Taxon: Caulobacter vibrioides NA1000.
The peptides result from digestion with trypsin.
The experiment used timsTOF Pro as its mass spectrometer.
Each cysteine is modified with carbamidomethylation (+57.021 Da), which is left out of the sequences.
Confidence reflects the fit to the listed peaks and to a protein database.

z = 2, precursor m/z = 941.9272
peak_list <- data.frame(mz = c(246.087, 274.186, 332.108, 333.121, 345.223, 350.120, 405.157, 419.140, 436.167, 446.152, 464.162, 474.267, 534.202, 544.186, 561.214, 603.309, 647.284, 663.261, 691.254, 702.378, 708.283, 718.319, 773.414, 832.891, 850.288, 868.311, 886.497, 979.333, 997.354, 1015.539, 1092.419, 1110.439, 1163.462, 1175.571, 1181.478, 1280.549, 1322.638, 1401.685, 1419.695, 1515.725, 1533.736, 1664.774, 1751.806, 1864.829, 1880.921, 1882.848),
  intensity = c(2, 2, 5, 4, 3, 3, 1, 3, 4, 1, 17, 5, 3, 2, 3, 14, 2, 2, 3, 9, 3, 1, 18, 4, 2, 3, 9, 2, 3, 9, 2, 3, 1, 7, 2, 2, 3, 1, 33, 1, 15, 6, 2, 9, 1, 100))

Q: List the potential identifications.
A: MSMNPFCEIAVEEAVR
ID confidence: 99%

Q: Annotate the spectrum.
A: precursor = 1882.848, y12 = 1419.695, y7 = 773.414, b4 = 464.162, y13 = 1533.736, y5 = 603.309, y6 = 702.378, y8 = 886.497, y9 = 1015.539, y10 = 1175.571, y14 = 1664.774, y4 = 474.267, b3-H2O = 332.108, a4 = 436.167, internal-SMN = 333.121, y14^2+ = 832.891, y3 = 345.223, b9 = 1110.439, b6 = 708.283, internal-PFCE = 534.202, b3 = 350.120, b5 = 561.214, y11 = 1322.638, b6-NH3 = 691.254, b8 = 997.354, b7 = 868.311, b10 = 1181.478, y2 = 274.186, y15 = 1751.806, b11 = 1280.549, internal-PFCEI = 647.284, b5-NH3 = 544.186, y13-H2O = 1515.725, y12-H2O = 1401.685, b4-H2O = 446.152, internal-PFC = 405.157, b10-H2O = 1163.462, internal-PFCEIA = 718.319

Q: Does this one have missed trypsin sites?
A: Missed sites: 0.

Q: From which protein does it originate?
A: Electron transfer flavoprotein subunit beta (CCNA_00764, A0A0H3C4K0), residues 33 to 48.